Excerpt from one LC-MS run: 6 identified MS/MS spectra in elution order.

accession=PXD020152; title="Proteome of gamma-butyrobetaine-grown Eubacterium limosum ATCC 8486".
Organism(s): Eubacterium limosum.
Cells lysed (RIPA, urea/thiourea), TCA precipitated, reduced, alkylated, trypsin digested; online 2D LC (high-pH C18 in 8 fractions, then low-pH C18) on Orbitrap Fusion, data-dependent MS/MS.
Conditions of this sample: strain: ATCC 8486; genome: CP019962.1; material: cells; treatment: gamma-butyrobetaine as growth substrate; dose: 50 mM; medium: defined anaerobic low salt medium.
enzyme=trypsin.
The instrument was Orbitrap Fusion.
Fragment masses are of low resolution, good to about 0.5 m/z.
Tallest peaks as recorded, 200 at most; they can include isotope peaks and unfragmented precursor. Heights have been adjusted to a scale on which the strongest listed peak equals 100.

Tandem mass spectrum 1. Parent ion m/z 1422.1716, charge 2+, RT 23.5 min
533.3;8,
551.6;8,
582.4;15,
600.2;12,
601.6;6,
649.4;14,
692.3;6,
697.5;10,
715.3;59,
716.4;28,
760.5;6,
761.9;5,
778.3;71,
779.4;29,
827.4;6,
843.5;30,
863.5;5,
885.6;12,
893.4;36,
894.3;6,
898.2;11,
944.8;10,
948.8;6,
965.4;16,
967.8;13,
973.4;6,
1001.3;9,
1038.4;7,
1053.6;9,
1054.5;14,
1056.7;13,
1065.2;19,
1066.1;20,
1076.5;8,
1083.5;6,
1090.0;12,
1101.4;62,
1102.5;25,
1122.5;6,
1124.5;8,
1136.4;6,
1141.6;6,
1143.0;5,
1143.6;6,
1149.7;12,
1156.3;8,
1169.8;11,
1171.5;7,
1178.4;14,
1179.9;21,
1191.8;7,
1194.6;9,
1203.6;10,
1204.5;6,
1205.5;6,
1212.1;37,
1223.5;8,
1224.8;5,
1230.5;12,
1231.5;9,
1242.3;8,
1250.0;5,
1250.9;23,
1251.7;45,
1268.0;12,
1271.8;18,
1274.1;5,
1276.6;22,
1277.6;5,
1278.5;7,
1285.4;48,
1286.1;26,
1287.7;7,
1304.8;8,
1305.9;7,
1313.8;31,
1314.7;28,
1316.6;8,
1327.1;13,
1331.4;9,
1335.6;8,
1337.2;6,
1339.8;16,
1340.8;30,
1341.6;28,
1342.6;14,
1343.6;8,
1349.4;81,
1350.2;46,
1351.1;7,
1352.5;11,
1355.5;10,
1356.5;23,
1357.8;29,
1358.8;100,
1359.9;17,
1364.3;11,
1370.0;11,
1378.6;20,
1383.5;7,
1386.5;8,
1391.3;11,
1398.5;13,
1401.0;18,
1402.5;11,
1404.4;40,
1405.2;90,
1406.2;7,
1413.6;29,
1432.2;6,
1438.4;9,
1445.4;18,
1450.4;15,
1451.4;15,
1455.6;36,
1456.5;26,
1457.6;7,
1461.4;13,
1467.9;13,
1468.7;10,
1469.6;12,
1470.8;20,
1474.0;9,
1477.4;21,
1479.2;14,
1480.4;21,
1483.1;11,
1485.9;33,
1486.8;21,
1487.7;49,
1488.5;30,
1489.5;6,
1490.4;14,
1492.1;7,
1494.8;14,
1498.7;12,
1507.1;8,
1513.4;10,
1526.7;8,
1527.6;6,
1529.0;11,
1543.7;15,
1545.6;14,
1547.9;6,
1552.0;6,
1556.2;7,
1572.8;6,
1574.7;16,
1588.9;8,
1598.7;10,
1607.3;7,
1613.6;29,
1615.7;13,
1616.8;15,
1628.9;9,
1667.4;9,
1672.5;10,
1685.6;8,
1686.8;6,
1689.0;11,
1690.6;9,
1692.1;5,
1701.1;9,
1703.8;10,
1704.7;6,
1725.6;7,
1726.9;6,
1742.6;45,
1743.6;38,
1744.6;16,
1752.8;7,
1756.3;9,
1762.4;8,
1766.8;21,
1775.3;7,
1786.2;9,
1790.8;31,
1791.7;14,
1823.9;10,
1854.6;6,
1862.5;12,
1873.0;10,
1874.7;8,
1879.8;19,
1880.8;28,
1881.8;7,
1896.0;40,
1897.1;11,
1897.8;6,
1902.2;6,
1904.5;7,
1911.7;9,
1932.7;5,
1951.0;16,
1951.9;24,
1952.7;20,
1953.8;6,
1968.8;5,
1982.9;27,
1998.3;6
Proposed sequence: VNEKEDKPLSSEEQEHADEVQFGAK, probability 99%
Ion assignments:
mz,ion
649.4,y6
778.3,y7
893.4,y8
1101.4,y10
1230.5,y11
1358.8,y12
1487.7,y13
1616.8,y14
1703.8,y15
1790.8,y16
1065.2,y19^2+
600.2,b5
715.3,b6
843.5,b7
1053.6,b9
1485.9,b13
1742.6,b15
1879.8,b16
1951.0,b17
1285.4,b22^2+
1313.8,b23^2+
1349.4,b24^2+
533.3,y5-17
760.5,y7-18
1083.5,y10-18
582.4,b5-18
697.5,b6-18
716.4,b6 13C
779.4,y7 13C
894.3,y8 13C
1102.5,y10 13C
1231.5,y11 13C
1359.9,y12 13C
1486.8,b13 13C
1488.5,y13 13C
1704.7,y15 13C
1743.6,b15 13C
1791.7,y16 13C
1951.9,b17 13C

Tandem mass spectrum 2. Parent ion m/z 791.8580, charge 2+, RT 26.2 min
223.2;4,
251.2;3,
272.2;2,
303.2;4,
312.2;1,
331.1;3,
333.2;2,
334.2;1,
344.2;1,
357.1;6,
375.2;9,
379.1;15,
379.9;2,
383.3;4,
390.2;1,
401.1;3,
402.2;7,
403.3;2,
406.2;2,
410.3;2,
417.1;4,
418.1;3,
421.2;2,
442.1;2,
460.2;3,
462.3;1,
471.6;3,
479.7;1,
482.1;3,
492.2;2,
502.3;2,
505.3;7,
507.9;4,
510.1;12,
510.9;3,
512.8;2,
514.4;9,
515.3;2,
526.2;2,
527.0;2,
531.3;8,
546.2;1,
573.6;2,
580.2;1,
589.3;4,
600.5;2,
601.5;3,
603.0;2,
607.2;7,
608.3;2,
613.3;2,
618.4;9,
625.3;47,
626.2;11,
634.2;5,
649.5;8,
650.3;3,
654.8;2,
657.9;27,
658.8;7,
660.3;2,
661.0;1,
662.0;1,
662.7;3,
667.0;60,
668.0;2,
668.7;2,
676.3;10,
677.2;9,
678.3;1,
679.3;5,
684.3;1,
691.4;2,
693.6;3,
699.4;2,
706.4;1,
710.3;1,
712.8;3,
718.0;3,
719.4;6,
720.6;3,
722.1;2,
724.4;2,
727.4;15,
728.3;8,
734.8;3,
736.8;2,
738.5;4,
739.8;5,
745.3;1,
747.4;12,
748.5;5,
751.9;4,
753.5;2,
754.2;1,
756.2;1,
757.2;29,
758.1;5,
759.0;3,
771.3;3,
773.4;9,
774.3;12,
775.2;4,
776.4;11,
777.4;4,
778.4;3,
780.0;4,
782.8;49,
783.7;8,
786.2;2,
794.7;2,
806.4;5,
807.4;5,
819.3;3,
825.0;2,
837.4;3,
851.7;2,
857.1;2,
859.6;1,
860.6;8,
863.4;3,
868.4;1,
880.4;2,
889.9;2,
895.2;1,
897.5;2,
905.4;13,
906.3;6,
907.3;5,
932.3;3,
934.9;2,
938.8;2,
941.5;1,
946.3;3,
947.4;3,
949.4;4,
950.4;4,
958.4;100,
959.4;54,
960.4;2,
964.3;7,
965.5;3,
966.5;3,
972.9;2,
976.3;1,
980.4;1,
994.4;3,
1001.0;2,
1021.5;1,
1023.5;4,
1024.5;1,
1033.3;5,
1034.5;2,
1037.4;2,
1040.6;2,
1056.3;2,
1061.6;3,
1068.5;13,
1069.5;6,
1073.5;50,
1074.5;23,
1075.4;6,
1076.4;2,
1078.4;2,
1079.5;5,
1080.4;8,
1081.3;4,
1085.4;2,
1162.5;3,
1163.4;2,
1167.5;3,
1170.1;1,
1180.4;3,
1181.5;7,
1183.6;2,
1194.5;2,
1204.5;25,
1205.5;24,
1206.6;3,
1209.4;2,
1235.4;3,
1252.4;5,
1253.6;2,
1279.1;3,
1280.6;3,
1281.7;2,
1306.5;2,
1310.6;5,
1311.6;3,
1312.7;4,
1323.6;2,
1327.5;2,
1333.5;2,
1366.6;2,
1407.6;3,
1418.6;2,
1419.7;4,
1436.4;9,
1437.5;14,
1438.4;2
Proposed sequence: SYQMDPANSEEALK, probability 99%
Ion assignments:
mz,ion
331.1,y3
460.2,y4
589.3,y5
676.3,y6
958.4,y9
1073.5,y10
1204.5,y11
667.0,y12^2+
251.2,b2
379.1,b3
510.1,b4
625.3,b5
994.4,b9
1252.4,b11
1436.4,b13
773.4,y7-17
657.9,y12-18^2+
607.2,b5-18
223.2,a2
782.8,precursor-18^2+
510.9,b4 13C
608.3,b5-18 13C
626.2,b5 13C
959.4,y9 13C
1074.5,y10 13C
1205.5,y11 13C
1253.6,b11 13C

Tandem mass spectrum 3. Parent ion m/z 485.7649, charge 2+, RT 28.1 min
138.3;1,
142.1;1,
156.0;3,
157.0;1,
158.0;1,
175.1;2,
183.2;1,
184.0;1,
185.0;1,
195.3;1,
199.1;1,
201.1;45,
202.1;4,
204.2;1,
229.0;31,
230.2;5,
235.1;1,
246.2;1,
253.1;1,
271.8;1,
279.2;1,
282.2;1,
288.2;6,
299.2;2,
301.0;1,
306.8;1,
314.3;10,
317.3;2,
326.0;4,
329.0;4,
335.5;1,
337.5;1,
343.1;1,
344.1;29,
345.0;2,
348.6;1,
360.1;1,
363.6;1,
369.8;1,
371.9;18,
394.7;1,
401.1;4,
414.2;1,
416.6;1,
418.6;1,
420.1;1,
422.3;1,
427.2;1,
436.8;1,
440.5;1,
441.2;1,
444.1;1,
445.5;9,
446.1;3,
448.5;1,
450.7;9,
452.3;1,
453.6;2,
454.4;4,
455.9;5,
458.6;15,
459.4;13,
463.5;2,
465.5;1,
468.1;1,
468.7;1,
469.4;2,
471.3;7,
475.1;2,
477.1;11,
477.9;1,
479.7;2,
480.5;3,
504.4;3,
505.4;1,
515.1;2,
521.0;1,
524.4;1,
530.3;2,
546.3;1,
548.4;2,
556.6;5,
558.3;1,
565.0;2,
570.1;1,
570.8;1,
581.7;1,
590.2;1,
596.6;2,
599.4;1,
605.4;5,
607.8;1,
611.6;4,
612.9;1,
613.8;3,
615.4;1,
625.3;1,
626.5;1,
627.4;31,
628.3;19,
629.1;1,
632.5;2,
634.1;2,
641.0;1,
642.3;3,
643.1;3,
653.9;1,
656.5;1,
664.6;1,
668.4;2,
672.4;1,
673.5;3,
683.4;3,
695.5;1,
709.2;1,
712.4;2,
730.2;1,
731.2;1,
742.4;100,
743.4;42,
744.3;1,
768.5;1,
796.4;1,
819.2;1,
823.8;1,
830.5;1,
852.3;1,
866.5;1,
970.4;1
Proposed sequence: DIDPEIIR, probability 99%
Ion assignments:
mz,ion
288.2,y2
530.3,y4
627.4,y5
314.3,y5^2+
742.4,y6
371.9,y6^2+
229.0,b2
344.1,b3
683.4,b6
326.0,b3-18
201.1,a2
743.4,y6 13C

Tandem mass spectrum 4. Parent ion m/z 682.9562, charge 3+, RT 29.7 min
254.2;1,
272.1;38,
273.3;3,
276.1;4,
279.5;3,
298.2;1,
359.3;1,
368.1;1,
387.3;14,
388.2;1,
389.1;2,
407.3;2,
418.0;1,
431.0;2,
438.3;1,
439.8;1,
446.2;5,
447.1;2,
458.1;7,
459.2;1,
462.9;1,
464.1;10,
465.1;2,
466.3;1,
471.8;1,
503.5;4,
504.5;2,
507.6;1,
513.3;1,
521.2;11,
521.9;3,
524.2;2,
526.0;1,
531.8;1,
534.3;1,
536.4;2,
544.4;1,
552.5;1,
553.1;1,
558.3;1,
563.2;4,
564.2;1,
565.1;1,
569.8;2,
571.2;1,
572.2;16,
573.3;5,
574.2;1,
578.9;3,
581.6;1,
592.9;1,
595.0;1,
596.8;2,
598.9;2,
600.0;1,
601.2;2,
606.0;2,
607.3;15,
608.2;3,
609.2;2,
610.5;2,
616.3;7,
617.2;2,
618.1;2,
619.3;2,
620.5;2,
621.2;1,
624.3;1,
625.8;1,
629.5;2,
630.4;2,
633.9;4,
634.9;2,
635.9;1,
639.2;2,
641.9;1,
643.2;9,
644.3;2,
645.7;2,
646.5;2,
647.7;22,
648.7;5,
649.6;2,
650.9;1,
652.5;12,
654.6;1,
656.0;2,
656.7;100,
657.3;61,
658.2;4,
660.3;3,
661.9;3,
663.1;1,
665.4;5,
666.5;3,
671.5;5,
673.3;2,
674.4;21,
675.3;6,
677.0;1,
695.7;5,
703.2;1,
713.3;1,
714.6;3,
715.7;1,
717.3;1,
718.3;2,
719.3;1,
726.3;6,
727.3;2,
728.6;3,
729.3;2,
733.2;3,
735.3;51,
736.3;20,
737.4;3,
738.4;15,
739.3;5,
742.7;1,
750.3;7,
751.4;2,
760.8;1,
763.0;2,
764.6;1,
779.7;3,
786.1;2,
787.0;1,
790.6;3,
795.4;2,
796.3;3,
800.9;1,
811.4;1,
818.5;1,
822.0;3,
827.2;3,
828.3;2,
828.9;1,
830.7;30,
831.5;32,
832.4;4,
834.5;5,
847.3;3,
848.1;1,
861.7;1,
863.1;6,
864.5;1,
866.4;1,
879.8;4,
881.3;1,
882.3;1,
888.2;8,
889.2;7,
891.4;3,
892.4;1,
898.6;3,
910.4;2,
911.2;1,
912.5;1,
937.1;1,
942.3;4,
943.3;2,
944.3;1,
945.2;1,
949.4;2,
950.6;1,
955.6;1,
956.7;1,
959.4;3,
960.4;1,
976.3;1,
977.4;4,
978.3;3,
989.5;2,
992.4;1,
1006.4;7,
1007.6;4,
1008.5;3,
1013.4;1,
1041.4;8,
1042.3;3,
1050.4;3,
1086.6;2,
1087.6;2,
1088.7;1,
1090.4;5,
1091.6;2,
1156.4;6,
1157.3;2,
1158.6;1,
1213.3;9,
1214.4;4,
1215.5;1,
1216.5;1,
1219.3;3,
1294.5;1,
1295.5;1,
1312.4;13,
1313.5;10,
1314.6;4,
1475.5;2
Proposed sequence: C(cam)C(cam)EIYTDVDGVYNADPR, probability 99%
Ion assignments:
mz,ion
272.1,y2
387.3,y3
458.1,y4
572.2,y5
735.3,y6
834.5,y7
891.4,y8
446.2,y8^2+
1006.4,y9
563.2,b4
726.3,b5
827.2,b6
942.3,b7
1041.4,b8
521.2,b8^2+
1156.4,b9
1213.3,b10
607.3,b10^2+
1312.4,b11
656.7,b11^2+
1475.5,b12
738.4,b12^2+
830.7,b14^2+
888.2,b15^2+
652.5,y12-18^2+
647.7,b11-18^2+
388.2,y3 13C
459.2,y4 13C
564.2,b4 13C
573.3,y5 13C
727.3,b5 13C
736.3,y6 13C
828.3,b6 13C
892.4,y8 13C
943.3,b7 13C
1007.6,y9 13C
1042.3,b8 13C
1157.3,b9 13C
1214.4,b10 13C
1313.5,b11 13C

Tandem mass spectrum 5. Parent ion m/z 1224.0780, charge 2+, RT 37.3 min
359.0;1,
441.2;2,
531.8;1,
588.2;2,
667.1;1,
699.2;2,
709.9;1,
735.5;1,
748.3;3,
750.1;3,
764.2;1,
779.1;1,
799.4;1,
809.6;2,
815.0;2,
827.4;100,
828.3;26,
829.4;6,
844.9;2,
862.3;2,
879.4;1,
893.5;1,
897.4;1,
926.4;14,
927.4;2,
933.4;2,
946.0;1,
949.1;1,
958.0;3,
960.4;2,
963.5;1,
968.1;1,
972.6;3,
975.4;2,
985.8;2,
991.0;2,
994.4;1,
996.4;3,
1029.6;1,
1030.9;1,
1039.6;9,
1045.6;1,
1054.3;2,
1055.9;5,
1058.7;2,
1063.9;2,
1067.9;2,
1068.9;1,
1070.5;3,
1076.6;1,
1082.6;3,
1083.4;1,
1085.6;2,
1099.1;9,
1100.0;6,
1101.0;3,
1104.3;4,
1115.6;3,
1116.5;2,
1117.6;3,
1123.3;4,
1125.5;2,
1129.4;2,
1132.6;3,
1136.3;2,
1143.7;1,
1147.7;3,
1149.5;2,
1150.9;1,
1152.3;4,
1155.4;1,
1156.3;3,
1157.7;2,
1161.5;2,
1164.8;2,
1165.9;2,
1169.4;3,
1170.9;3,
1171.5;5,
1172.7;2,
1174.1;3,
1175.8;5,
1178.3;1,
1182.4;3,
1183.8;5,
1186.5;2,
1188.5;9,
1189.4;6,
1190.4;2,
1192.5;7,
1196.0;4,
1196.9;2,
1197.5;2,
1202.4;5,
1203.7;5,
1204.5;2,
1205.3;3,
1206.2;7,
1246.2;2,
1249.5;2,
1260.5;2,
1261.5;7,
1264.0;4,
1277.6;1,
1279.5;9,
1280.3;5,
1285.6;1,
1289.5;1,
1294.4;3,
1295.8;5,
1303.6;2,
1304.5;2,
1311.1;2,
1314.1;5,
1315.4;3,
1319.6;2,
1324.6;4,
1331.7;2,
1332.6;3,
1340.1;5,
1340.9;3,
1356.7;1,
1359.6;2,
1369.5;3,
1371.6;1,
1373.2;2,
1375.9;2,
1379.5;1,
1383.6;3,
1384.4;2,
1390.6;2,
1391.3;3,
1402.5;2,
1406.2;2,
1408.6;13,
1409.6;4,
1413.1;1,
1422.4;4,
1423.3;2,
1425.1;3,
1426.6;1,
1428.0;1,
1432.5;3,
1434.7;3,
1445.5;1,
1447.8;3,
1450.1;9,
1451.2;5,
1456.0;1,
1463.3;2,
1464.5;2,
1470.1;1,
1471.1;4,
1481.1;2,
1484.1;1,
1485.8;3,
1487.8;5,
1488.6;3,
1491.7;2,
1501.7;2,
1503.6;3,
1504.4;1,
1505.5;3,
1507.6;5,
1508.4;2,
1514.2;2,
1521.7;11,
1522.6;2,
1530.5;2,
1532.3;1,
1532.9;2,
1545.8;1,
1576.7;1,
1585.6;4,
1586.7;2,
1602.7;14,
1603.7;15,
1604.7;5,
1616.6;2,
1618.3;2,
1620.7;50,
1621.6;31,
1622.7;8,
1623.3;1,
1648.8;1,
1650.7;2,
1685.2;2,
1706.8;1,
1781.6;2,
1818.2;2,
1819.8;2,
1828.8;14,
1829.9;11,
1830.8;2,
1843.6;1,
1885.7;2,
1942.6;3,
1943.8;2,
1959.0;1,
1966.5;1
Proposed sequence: FDEINPDEYDGILVPGGWAPDK, probability 90%
Ion assignments:
mz,ion
827.4,y8
926.4,y9
1039.6,y10
1324.6,y13
1487.8,y14
1828.8,y17
1123.3,b9
1408.6,b12
1521.7,b13
1620.7,b14
1390.6,b12-18
1503.6,b13-18
1602.7,b14-18
828.3,y8 13C
927.4,y9 13C
1409.6,b12 13C
1488.6,y14 13C
1504.4,b13-18 13C
1522.6,b13 13C
1621.6,b14 13C
1829.9,y17 13C

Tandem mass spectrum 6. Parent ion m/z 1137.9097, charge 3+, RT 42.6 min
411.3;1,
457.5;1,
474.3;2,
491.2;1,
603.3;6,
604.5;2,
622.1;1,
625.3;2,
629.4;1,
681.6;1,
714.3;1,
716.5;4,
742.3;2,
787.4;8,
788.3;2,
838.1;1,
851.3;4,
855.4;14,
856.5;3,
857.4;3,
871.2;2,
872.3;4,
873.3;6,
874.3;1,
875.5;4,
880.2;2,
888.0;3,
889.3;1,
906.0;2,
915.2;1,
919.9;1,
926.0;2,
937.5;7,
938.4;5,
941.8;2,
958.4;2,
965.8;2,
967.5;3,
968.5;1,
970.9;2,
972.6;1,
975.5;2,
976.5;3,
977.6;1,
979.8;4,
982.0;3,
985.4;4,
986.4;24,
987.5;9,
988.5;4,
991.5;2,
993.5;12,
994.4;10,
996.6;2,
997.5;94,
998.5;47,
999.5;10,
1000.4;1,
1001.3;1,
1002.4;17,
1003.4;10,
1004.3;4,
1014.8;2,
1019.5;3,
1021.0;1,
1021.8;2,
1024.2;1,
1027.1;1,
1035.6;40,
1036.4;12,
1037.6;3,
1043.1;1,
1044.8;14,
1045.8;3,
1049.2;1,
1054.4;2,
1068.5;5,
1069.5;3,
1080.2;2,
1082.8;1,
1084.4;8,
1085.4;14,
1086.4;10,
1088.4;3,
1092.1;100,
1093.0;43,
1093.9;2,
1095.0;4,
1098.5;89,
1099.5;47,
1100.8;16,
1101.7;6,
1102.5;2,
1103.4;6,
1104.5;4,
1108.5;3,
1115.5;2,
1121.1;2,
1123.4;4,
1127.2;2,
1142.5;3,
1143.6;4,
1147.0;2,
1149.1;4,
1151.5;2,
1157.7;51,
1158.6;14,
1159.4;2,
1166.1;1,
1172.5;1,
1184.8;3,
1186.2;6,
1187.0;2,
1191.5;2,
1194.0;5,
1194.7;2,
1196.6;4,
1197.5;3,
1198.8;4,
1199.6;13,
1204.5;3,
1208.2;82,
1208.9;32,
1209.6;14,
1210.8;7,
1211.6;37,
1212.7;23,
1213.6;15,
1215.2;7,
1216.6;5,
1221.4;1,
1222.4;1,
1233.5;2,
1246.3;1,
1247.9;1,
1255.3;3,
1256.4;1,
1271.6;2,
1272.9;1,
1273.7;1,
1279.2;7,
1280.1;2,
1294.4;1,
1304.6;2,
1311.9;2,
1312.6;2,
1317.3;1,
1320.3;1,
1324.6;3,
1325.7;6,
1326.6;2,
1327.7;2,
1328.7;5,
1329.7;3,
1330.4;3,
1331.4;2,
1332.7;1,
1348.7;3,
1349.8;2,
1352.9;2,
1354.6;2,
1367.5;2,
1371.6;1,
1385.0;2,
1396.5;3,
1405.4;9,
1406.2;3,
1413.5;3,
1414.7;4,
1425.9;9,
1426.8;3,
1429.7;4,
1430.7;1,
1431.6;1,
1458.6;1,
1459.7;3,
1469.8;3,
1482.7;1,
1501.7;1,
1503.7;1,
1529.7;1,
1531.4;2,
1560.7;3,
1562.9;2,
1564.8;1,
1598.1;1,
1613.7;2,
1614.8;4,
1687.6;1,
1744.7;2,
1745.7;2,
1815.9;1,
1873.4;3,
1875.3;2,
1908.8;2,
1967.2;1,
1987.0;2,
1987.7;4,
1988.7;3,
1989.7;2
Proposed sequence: LPEGVEMVMPGDNVEM(ox)EITLITPIAIEEGLR, probability 85%; or LPEGVEMVM(ox)PGDNVEMEITLITPIAIEEGLR, probability 5%
The doubt is over which residue is modified.
Ion assignments, taking the likeliest candidate:
mz,ion
474.3,y4
603.3,y5
716.5,y6
787.4,y7
997.5,y9
1098.5,y10
1211.6,y11
1425.9,y13
1279.2,y23^2+
1328.7,y24^2+
625.3,b6
855.4,b8
986.4,b9
1744.7,b16
937.5,b17^2+
1044.8,b19^2+
1100.8,b20^2+
1157.7,b21^2+
1208.2,b22^2+
1348.7,b25^2+
1405.4,b26^2+
1469.8,b27^2+
1035.6,b19-18^2+
1092.1,b20-18^2+
604.5,y5 13C
788.3,y7 13C
856.5,b8 13C
987.5,b9 13C
998.5,y9 13C
1099.5,y10 13C
1212.7,y11 13C
1426.8,y13 13C
1745.7,b16 13C